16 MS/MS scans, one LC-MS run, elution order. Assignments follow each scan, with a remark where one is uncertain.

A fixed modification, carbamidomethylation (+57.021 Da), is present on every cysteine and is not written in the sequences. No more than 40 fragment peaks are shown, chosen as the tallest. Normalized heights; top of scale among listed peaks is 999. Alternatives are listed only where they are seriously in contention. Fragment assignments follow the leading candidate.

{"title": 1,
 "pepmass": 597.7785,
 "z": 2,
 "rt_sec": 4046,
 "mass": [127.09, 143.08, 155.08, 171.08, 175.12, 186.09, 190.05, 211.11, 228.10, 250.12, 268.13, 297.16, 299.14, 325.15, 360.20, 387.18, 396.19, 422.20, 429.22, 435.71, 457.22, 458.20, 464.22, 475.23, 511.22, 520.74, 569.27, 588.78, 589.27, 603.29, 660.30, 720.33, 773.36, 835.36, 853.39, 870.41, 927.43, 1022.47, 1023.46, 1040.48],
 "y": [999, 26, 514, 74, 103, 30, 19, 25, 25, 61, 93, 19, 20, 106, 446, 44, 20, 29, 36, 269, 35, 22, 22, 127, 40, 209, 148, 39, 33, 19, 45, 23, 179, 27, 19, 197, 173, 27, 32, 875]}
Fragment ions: a2 127.09, internal-P[Oxidation]G-CO 143.08, b2 155.08, internal-P[Oxidation]G 171.08, y1 175.12, internal-GQ 186.09, internal-PP[Oxidation] 211.11, b3-H2O 250.12, b3 268.13, a4 297.16, internal-P[Oxidation]GQ 299.14, b4 325.15, y3 360.20, y7++ 387.18, internal-PP[Oxidation]GQ 396.19, b5 422.20, y8++ 435.71, y4-H2O 457.22, y4-NH3 458.20, y9++ 464.22, y4 475.23, internal-PP[Oxidation]GQD 511.22, y10++ 520.74, y11++ 569.27, p-H2O++ 588.78, p-NH3++ 589.27, y5 603.29, y6 660.30, b8 720.33, y7 773.36, b9 835.36, y8-NH3 853.39, y8 870.41, y9 927.43, y10-H2O 1022.47, y10-NH3 1023.46, y10 1040.48
Ranked matches:
- GPP[Oxidation]GPP[Oxidation]GQDGQR	75%

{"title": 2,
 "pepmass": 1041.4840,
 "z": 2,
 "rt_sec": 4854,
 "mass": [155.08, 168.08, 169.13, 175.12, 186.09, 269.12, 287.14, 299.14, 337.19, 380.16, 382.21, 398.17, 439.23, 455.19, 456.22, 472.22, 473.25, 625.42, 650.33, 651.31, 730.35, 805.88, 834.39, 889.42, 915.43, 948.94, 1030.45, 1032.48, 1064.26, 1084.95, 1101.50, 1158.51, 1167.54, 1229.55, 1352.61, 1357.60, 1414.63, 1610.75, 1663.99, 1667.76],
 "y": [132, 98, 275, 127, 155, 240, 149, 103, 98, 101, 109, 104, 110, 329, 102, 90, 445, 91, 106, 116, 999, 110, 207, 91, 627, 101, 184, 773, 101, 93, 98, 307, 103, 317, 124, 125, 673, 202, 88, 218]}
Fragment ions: internal-GP 155.08, b2-H2O 168.08, y1 175.12, b2 186.09, b3-H2O 269.12, b3 287.14, internal-GQP[Oxidation] 299.14, internal-QGPV 382.21, b4-NH3 398.17, b5-NH3 455.19, y4-NH3 456.22, b5 472.22, y4 473.25, b7-H2O 650.33, b7-NH3 651.31, y7 730.35, y17++ 805.88, y18++ 834.39, y19-H2O++ 889.42, y9 915.43, y20++ 948.94, y10 1030.45, p-H2O++ 1032.48, y11 1101.50, y12 1158.51, b13 1167.54, y13 1229.55, b15 1352.61, y14 1357.60, y15 1414.63, y17 1610.75, y18 1667.76
Ranked matches:
- QGTQGPVGQAGADGQP[Oxidation]GSP[Oxidation]GQR	70%

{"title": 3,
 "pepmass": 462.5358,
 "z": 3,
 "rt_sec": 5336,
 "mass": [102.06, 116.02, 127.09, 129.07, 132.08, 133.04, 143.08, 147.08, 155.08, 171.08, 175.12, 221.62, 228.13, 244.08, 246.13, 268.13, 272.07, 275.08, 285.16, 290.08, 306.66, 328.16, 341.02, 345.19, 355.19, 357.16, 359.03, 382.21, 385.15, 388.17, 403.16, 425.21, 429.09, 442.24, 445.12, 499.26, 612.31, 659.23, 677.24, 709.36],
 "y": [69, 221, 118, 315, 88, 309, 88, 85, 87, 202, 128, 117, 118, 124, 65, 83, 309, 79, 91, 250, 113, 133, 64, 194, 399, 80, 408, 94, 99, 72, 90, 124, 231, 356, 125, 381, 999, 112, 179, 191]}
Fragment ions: a1 102.06, internal-GP-CO 127.09, immonium C(cam) 133.04, internal-P[Oxidation]G-CO 143.08, internal-GP 155.08, internal-P[Oxidation]G 171.08, y1 175.12, y4++ 221.62, internal-IN 228.13, internal-PP[Oxidation]G 268.13, b2-H2O 272.07, internal-NC 275.08, b2 290.08, y6++ 306.66, y3-NH3 328.16, y3 345.19, y7++ 355.19, b3-H2O 385.15, internal-CIN 388.17, b3 403.16, y4-NH3 425.21, y4 442.24, y5 499.26, y6 612.31, b5-H2O 659.23, b5 677.24, y7 709.36
Ranked matches:
- ECINCPP[Oxidation]GPP[Oxidation]GR	75%

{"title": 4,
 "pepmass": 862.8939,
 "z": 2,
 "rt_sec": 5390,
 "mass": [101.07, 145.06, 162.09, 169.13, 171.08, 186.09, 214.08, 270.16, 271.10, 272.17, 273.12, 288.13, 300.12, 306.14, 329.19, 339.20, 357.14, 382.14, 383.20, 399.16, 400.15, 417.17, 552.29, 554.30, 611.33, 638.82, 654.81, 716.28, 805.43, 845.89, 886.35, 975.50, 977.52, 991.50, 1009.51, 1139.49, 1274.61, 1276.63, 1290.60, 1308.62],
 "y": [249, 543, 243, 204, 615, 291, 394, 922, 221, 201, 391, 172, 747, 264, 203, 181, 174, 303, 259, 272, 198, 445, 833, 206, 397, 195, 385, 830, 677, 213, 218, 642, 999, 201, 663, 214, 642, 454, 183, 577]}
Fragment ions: no assignments
Ranked matches: unassigned

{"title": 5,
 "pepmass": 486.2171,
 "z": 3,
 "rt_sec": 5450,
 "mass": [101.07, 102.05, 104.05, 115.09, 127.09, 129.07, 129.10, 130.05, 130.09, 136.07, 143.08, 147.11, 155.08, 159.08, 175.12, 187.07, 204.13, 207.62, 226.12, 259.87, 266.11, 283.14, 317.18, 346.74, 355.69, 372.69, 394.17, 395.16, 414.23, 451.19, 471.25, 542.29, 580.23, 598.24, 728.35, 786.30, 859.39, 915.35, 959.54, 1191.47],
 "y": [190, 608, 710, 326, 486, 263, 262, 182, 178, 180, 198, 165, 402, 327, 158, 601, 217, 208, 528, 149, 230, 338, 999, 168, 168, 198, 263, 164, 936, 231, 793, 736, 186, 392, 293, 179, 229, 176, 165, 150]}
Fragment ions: immonium Q 101.07, a1 102.05, immonium M 104.05, internal-GP-CO 127.09, internal-AG 129.07, y1-H2O 129.10, y1-NH3 130.09, y1 147.11, internal-GP 155.08, a2 159.08, b2 187.07, y2 204.13, y4++ 207.62, internal-PQ 226.12, b3-H2O 266.11, internal-GPQ 283.14, y3 317.18, b4-H2O 394.17, b4-NH3 395.16, y4 414.23, b5-H2O 451.19, y5 471.25, y6 542.29, b6-H2O 580.23, b6 598.24, y8 728.35, b8 786.30, y9 859.39, b9 915.35
Ranked matches:
- EGPQGEMGEAGPP[Oxidation]GK	75%

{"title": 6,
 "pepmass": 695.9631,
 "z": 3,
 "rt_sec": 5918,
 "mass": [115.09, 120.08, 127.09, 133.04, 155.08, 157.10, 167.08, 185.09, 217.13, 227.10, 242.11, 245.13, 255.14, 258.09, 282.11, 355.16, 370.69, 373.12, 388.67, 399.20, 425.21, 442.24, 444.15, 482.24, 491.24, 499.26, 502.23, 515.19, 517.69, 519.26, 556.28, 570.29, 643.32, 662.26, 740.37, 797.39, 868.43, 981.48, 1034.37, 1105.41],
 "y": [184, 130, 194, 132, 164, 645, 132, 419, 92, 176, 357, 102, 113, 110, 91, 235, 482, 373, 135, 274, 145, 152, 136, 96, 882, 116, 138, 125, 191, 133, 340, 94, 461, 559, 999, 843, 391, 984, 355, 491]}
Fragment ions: immonium F 120.08, internal-GP-CO 127.09, immonium C(cam) 133.04, internal-GP 155.08, internal-AP[Oxidation]-CO 157.10, internal-AP[Oxidation] 185.09, a2 217.13, internal-PE 227.10, internal-P[Oxidation]AG 242.11, b2 245.13, y2-NH3 255.14, internal-CP 258.09, internal-PEQ 355.16, y8++ 370.69, internal-PCD 373.12, y9++ 399.20, y4-NH3 425.21, y4 442.24, internal-PCDA 444.15, y5-NH3 482.24, y11++ 491.24, y5 499.26, b4 502.23, internal-PEQC 515.19, y6 556.28, y7 643.32, b5 662.26, y8 740.37, y9 797.39, y10 868.43, y11 981.48, b8 1034.37, b9 1105.41
Ranked matches:
- FPEQCPCDAP[Oxidation]AGPSGGP[Oxidation]GPR	70%

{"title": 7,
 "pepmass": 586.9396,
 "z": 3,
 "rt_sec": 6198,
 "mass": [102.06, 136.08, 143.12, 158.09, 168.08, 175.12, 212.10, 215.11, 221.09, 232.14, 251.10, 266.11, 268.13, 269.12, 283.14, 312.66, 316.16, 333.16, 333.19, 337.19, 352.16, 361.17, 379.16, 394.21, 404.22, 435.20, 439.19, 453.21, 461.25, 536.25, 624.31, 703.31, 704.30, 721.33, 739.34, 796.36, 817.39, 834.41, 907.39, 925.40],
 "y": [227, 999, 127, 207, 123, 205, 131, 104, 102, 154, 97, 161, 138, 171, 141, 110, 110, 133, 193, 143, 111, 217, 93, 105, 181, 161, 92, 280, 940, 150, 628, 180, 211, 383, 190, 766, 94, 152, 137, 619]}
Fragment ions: immonium E 102.06, immonium Y 136.08, a2 158.09, b2-H2O 168.08, y1 175.12, internal-PN 212.10, y2-NH3 215.11, internal-YG 221.09, y2 232.14, b3-NH3 266.11, internal-GPP[Oxidation] 268.13, internal-GPN 269.12, b3 283.14, y6++ 312.66, y3-NH3 316.16, y3 333.19, y7-H2O++ 361.17, b4-NH3 379.16, y4 404.22, b5-H2O 435.20, internal-P[Oxidation]GPNG 439.19, b5 453.21, y5 461.25, internal-PP[Oxidation]GPNG 536.25, y6 624.31, b8-H2O 703.31, b8-NH3 704.30, b8 721.33, y7 739.34, y8 796.36, b9-NH3 817.39, b9 834.41, y9-H2O 907.39, y9 925.40
Ranked matches:
- QGPP[Oxidation]GPNGLEGDYGATGR	75%

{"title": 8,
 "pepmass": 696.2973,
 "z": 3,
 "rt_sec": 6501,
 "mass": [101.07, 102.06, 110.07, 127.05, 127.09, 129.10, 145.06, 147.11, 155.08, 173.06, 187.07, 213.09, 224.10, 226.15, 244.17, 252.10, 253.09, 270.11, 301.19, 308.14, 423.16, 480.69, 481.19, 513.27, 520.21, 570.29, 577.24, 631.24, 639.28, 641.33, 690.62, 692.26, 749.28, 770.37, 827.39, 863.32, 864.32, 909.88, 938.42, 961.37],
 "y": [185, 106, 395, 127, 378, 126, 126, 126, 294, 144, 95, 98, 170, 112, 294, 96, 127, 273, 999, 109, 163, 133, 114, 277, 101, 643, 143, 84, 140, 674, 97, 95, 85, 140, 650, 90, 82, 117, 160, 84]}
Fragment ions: immonium Q 101.07, immonium E 102.06, immonium H 110.07, internal-GP-CO 127.09, y1-H2O 129.10, a2 145.06, y1 147.11, internal-GP 155.08, b2 173.06, internal-GE 187.07, internal-PD 213.09, y2-H2O 226.15, y2 244.17, b3-H2O 252.10, internal-HD 253.09, b3 270.11, y3 301.19, internal-P[Oxidation]GH 308.14, internal-P[Oxidation]GHD 423.16, b10++ 480.69, y5 513.27, internal-PP[Oxidation]GHD 520.21, y6 570.29, b6 577.24, y7 641.33, p-NH3+++ 690.62, b7 692.26, b8 749.28, y8 770.37, y9 827.39, y10-NH3 938.42
Ranked matches:
- DGPP[Oxidation]GHDGPNGDQGEAGPDGPK	70%

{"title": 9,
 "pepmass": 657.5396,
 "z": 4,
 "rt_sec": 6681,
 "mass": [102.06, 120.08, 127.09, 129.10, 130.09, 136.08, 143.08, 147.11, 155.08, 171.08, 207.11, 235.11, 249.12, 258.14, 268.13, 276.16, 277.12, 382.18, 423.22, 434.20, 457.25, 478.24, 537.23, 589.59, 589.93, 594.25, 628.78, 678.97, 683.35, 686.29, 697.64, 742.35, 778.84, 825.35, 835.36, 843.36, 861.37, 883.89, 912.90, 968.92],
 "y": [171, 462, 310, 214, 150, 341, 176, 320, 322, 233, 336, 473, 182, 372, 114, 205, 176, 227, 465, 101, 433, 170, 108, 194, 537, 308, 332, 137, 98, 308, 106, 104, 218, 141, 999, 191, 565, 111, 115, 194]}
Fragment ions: immonium E 102.06, a2 127.09, internal-P[Oxidation]G-CO 143.08, b2 155.08, internal-P[Oxidation]G 171.08, b3 268.13, y4 457.25, y9++ 478.24, b6 537.23, y17+++ 589.59, b7 594.25, y12++ 628.78, y13++ 686.29, y21+++ 697.64, y7 742.35, y15++ 778.84, y16++ 835.36, b10-H2O 843.36, b10 861.37, y17++ 883.89, y19++ 968.92
Ranked matches:
- GPP[Oxidation]GPDGPP[Oxidation]GPP[Oxidation]GQDGEDGRP[Oxidation]GDQGPR	65%

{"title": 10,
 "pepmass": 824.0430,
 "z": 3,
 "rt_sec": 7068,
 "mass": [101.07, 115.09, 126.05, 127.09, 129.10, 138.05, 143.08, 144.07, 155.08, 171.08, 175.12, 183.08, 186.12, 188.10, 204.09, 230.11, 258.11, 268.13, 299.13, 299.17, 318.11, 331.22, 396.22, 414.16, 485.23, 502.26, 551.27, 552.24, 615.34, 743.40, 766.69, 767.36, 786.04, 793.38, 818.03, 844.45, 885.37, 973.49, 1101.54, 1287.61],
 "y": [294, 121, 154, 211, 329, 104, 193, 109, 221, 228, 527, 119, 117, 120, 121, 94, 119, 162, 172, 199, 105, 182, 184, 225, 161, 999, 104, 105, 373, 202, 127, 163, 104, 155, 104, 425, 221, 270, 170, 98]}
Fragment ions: immonium Q 101.07, internal-GP-CO 127.09, internal-P[Oxidation]G-CO 143.08, internal-GP 155.08, internal-P[Oxidation]G 171.08, y1 175.12, internal-GK 186.12, internal-TQ 230.11, internal-QE 258.11, internal-GPP[Oxidation] 268.13, internal-P[Oxidation]GQ 299.13, y5-H2O++ 299.17, internal-P[Oxidation]GM[Oxidation] 318.11, internal-PP[Oxidation]GK 396.22, internal-P[Oxidation]GQD 414.16, y4-NH3 485.23, y4 502.26, y9++ 551.27, y5 615.34, y6 743.40, y21+++ 766.69, y14++ 793.38, p-H2O+++ 818.03, y7 844.45, b9 885.37, y8 973.49, y9 1101.54, y11 1287.61
Ranked matches:
- DGPP[Oxidation]GKP[Oxidation]GM[Oxidation]P[Oxidation]GQDAQETQLPTER	20%
- DGP[Oxidation]P[Oxidation]GKP[Oxidation]GMP[Oxidation]GQDAQETQLPTER	15%
The site of the modification is ambiguous.

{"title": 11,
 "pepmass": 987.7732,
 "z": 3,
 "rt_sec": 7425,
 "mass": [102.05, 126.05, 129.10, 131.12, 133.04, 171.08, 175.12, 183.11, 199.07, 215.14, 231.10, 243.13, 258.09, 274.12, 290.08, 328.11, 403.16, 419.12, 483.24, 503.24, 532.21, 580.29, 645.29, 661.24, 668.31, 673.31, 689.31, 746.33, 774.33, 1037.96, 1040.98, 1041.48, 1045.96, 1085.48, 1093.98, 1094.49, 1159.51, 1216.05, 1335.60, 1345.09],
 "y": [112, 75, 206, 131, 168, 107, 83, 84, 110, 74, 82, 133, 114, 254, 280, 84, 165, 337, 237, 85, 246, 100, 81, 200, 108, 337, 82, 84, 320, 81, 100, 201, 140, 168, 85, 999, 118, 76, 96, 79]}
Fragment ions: immonium E 102.05, y1-H2O 129.10, immonium C(cam) 133.04, internal-P[Oxidation]G 171.08, internal-EL-CO 215.14, internal-EL 243.13, internal-PC 258.09, b2 274.12, internal-CE 290.08, b3 403.16, internal-CEE 419.12, internal-PCKP 483.24, y5 503.24, b4 532.21, b5 645.29, y14++ 668.31, y7 673.31, a6 746.33, b6 774.33, y20++ 1045.96, y21-H2O++ 1085.48, y21++ 1094.49, y14 1335.60
Ranked matches:
- ICEELEPP[Oxidation]PCKPCPP[Oxidation]GPP[Oxidation]GQP[Oxidation]GPSGDK	30%

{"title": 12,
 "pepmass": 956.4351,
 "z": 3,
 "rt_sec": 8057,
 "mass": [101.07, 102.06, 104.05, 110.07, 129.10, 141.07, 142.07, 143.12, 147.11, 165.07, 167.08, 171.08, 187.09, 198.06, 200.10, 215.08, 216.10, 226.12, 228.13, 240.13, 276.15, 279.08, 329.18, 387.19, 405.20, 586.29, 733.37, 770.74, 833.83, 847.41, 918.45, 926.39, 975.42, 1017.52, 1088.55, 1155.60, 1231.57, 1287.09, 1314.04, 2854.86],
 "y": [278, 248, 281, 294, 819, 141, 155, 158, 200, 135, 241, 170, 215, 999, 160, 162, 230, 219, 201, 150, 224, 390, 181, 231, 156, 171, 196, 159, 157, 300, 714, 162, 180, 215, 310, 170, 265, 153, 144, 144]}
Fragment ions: immonium Q 101.07, immonium E 102.06, immonium M 104.05, y1-H2O 129.10, y1 147.11, b2-CH4SO 215.08, y2 276.15, b2 279.08, internal-TNL 329.18, y3-H2O 387.19, y3 405.20, y6 733.37, b14++ 833.83, y7 847.41, y8 918.45, b17++ 975.42, y9 1017.52, y10 1088.55
Ranked matches:
- MM[Oxidation]QTEN[Deamidated]DLDKAQEDLAVANTNLEEK	45%
- M[Oxidation]MQTEN[Deamidated]DLDKAQEDLAVANTNLEEK	30%
The site of the modification is ambiguous.

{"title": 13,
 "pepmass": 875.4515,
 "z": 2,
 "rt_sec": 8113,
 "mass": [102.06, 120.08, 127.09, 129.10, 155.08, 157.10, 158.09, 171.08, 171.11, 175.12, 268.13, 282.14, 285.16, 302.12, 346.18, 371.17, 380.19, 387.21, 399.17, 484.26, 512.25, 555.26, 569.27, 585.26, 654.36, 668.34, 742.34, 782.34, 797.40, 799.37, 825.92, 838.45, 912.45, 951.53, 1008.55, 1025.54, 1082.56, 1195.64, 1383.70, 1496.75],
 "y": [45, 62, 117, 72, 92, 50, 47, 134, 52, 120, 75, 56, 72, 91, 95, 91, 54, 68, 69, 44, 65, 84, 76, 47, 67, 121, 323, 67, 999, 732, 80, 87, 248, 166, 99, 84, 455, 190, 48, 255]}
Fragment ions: immonium E 102.06, internal-GP-CO 127.09, a2 129.10, internal-GP 155.08, b2 157.10, y1-NH3 158.09, internal-P[Oxidation]G 171.08, internal-IG 171.11, y1 175.12, internal-GPP[Oxidation] 268.13, internal-P[Oxidation]GM 302.12, y3 346.18, internal-PP[Oxidation]GM 399.17, internal-PP[Oxidation]GMI 512.25, b6 555.26, internal-PP[Oxidation]GMIG 569.27, b7 668.34, y7 742.34, y8-NH3 782.34, y16++ 797.40, y8 799.37, y17++ 825.92, b9 838.45, y9 912.45, b10 951.53, b11 1008.55, y10 1025.54, y11 1082.56, y12 1195.64, y14 1383.70, y15 1496.75
Ranked matches:
- VGPP[Oxidation]GMIGLIGPP[Oxidation]GENGR	70%

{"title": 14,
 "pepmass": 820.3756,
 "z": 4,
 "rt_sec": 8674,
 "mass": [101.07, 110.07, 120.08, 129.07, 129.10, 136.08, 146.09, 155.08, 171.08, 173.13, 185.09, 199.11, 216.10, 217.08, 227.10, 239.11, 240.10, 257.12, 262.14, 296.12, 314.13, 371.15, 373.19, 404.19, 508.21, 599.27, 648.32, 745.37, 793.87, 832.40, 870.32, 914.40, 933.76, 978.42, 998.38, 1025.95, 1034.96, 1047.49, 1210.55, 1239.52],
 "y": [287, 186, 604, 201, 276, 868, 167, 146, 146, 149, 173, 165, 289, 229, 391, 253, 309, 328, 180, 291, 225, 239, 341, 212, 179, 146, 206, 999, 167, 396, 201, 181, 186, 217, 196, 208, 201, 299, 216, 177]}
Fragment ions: a1 101.07, immonium H 110.07, immonium F 120.08, y1-H2O 129.10, immonium Y 136.08, internal-PG 155.08, internal-SP 185.09, internal-PE-CO 199.11, internal-SQ 216.10, internal-ES 217.08, internal-PE 227.10, b2-H2O 239.11, b2-NH3 240.10, b2 257.12, y2 262.14, internal-PES-H2O 296.12, internal-PES 314.13, internal-PGSE 371.15, y7++ 373.19, b3 404.19, internal-PGSELD 599.27, y6 648.32, y7 745.37, y8 832.40, b15++ 914.40, b16++ 978.42, b17-H2O++ 1025.95, b17++ 1034.96, y10 1047.49, y11 1210.55
Ranked matches:
- QQFPESLPEDFN[Deamidated]HEQQIYSQSPGSELDK	70%
- QQFPESLPEDFNHEQ[Deamidated]QIYSQSPGSELDK	5%
The site of the modification is ambiguous.

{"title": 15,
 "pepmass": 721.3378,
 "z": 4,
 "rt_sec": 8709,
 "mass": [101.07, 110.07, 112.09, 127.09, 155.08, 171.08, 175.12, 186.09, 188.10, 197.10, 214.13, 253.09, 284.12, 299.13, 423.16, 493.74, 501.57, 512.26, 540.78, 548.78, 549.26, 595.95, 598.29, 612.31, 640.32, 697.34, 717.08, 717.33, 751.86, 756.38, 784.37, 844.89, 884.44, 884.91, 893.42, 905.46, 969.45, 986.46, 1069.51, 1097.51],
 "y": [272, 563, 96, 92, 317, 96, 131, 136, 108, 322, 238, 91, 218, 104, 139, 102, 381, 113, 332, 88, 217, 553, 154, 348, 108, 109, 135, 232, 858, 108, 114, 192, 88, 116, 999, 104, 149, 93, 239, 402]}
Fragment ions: immonium Q 101.07, immonium H 110.07, immonium R-NH3 112.09, internal-PG-CO 127.09, internal-PG 155.08, internal-P[Oxidation]G 171.08, y1 175.12, internal-GQ 186.09, b2-NH3 197.10, b2 214.13, internal-HD 253.09, internal-PGE 284.12, internal-P[Oxidation]GQ 299.13, internal-P[Oxidation]GHD 423.16, y15+++ 501.57, b5 512.26, y11++ 540.78, b11++ 549.26, y18+++ 595.95, y12++ 598.29, y6 612.31, b6 640.32, b7 697.34, p-NH3++++ 717.08, p-NH3++++ 13C 717.33, y15++ 751.86, a8 756.38, b8 784.37, y17++ 844.89, y18++ 893.42, y9-NH3 905.46, b10 969.45, a11 1069.51, b11 1097.51
Ranked matches:
- GRP[Oxidation]GQQGSQGQPGEP[Oxidation]GHDGTPGRP[Oxidation]GPP[Oxidation]GR	30%

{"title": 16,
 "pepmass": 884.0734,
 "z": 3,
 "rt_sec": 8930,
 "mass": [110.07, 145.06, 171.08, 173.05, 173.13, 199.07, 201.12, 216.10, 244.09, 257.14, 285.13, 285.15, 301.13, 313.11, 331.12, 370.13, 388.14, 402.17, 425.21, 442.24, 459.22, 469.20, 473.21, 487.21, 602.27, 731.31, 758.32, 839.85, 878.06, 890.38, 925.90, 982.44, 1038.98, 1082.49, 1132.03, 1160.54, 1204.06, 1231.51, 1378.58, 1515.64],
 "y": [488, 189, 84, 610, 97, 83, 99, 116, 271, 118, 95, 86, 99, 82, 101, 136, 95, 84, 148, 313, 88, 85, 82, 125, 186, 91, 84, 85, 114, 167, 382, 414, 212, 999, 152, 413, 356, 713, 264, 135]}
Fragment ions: immonium H 110.07, a2 145.06, internal-P[Oxidation]G 171.08, b2 173.05, internal-SL-CO 173.13, internal-SL 201.12, a3 216.10, b3 244.09, internal-HF-CO 257.14, internal-HF 285.13, internal-YH 301.13, b4-H2O 313.11, b4 331.12, b5-H2O 370.13, b5 388.14, internal-TYH 402.17, y4-NH3 425.21, y4 442.24, a6 459.22, b6-H2O 469.20, internal-ATYH 473.21, b6 487.21, y5 602.27, y6 731.31, y13++ 758.32, y14++ 839.85, p-H2O+++ 878.06, y15++ 890.38, y16++ 925.90, y17++ 982.44, y18++ 1038.98, y19++ 1082.49, y20++ 1132.03, y21++ 1160.54, y22++ 1204.06, y11 1231.51, y12 1378.58, y13 1515.64
Ranked matches:
- DGASGVSLLATYHFP[Oxidation]GGCIECPP[Oxidation]GR	65%

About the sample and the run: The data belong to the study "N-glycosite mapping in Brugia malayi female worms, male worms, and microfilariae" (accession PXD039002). Organism: Brugia malayi. Digest: trypsin. Acquired on Q Exactive.